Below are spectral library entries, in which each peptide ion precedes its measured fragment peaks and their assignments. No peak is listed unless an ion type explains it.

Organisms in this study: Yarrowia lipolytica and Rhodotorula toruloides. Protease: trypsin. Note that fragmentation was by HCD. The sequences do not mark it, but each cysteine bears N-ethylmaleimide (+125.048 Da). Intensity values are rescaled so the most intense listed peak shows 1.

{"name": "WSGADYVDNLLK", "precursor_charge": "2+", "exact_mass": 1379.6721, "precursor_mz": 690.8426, "peaks": [[129.101, 0.084, "y1-H2O"], [130.086, 0.084, "y1-NH3"], [136.074, 0.116, "Y immonium"], [147.111, 0.142, "y1"], [159.091, 0.771, "W immonium"], [246.123, 0.147, "a2"], [260.196, 0.084, "y2"], [274.118, 0.246, "b2"], [313.128, 0.074, "b3-H2O"], [487.324, 0.088, "y4"], [602.352, 0.252, "y5"], [681.844, 0.057, "precursor-H2O++"], [682.332, 0.194, "precursor-NH3++"], [701.420, 0.363, "y6"], [864.486, 0.459, "y7"], [979.511, 0.489, "y8"], [1050.542, 0.166, "y9"], [1107.570, 1.000, "y10"], [1194.604, 0.798, "y11"]]}
Posterior probability: 0.99

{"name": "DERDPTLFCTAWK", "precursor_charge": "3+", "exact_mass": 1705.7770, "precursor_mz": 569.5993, "peaks": [[120.080, 0.669, "F immonium"], [159.091, 0.211, "W immonium"], [333.194, 0.167, "y2"], [348.651, 0.130, "b6-H2O++"], [505.278, 0.230, "y4"], [516.204, 0.195, "b4"], [563.596, 0.144, "precursor-H2O+++"], [696.296, 0.503, "b6-H2O"], [714.304, 0.638, "b6"], [733.332, 0.763, "y5"], [827.390, 0.437, "b7"], [880.400, 1.000, "y6"], [974.449, 0.240, "b8"], [993.483, 0.278, "y7"]]}
Posterior probability: 0.99

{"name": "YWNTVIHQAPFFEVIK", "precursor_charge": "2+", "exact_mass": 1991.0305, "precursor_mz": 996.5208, "peaks": [[129.102, 0.090, "y1-H2O"], [130.086, 0.077, "y1-NH3"], [136.075, 0.082, "Y immonium"], [147.112, 0.189, "y1"], [159.091, 0.063, "W immonium"], [216.097, 0.060, "int. NT"], [260.197, 0.281, "y2"], [315.167, 0.057, "int. NTV"], [322.155, 0.175, "a2"], [350.150, 0.306, "b2"], [359.265, 0.144, "y3"], [464.193, 0.135, "b3"], [488.308, 0.089, "y4"], [521.237, 0.160, "int. PFFE"], [547.230, 0.191, "b4-H2O"], [565.241, 0.198, "b4"], [608.328, 0.076, "y10++"], [620.304, 0.142, "int. PFFEV"], [635.377, 0.062, "y5"], [636.316, 0.094, "a5"], [646.299, 0.248, "b5-H2O"], [664.309, 0.163, "b5"], [664.871, 0.056, "y11++"], [679.338, 0.067, "b11++"], [752.874, 0.089, "b12++"], [759.382, 0.094, "b6-H2O"], [760.371, 0.059, "b6-NH3"], [764.928, 0.093, "y13++"], [777.394, 0.088, "b6"], [808.386, 0.060, "b13-H2O++"], [808.882, 0.080, "b13-NH3++"], [817.393, 0.416, "b13++"], [821.951, 0.310, "y14++"], [858.417, 0.056, "b14-NH3++"], [866.928, 0.124, "b14++"], [879.497, 0.546, "y7"], [886.459, 0.063, "a7"], [914.452, 0.241, "b7"], [914.988, 0.109, "y15++"], [950.533, 0.481, "y8"], [987.517, 0.175, "precursor-H2O++"], [988.010, 0.266, "precursor-NH3++"], [1042.510, 0.326, "b8"], [1061.566, 0.125, "y9-NH3"], [1078.590, 0.351, "y9"], [1113.547, 0.585, "b9"], [1215.650, 1.000, "y10"], [1328.734, 0.785, "y11"], [1357.669, 0.123, "b11"], [1427.803, 0.168, "y12"], [1504.736, 0.072, "b12"], [1528.847, 0.090, "y13"], [1633.774, 0.206, "b13"], [1642.891, 0.087, "y14"], [1732.844, 0.214, "b14"], [1845.922, 0.080, "b15"]]}
Posterior probability: 0.99

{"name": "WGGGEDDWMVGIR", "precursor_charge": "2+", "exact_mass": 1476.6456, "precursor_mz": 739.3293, "peaks": [[159.090, 0.743, "W immonium"], [175.118, 0.211, "y1"], [187.070, 0.052, "int. GE"], [244.107, 0.155, "b2"], [288.203, 0.073, "y2"], [301.128, 0.084, "b3"], [345.223, 0.620, "y3"], [444.291, 0.353, "y4"], [487.193, 0.057, "b5"], [575.332, 0.358, "y5"], [602.220, 0.055, "b6"], [717.252, 0.055, "b7"], [730.325, 0.123, "precursor-H2O++"], [730.816, 0.399, "precursor-NH3++"], [761.411, 0.418, "y6"], [876.438, 0.351, "y7"], [991.464, 0.507, "y8"], [1120.506, 0.123, "y9"], [1177.532, 0.193, "y10"], [1234.547, 0.577, "y11"], [1291.568, 1.000, "y12"]]}
Posterior probability: 0.99

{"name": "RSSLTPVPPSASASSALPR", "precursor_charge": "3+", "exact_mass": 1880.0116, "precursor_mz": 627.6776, "peaks": [[255.146, 0.021, "y2-NH3"], [272.172, 0.034, "y2"], [312.676, 0.026, "b6-H2O++"], [321.682, 0.017, "b6++"], [353.183, 0.013, "int. PPSA"], [385.255, 0.014, "y3"], [419.743, 0.019, "b8++"], [440.213, 0.013, "int. PPSAS"], [456.293, 0.019, "y4"], [522.281, 0.089, "y11++"], [527.294, 0.057, "b5-H2O"], [543.326, 0.029, "y5"], [545.305, 0.073, "b5"], [561.799, 0.070, "y12-H2O++"], [570.804, 1.000, "y12++"], [630.357, 0.073, "y6"], [701.394, 0.038, "y7"], [713.430, 0.288, "a7"], [741.426, 0.663, "b7"], [788.425, 0.063, "y8"], [859.462, 0.033, "y9"], [946.496, 0.066, "y10"], [1025.545, 0.014, "y11-H2O"], [1043.551, 0.198, "y11"], [1122.598, 0.015, "y12-H2O"], [1140.599, 0.094, "y12"]]}
Posterior probability: 0.99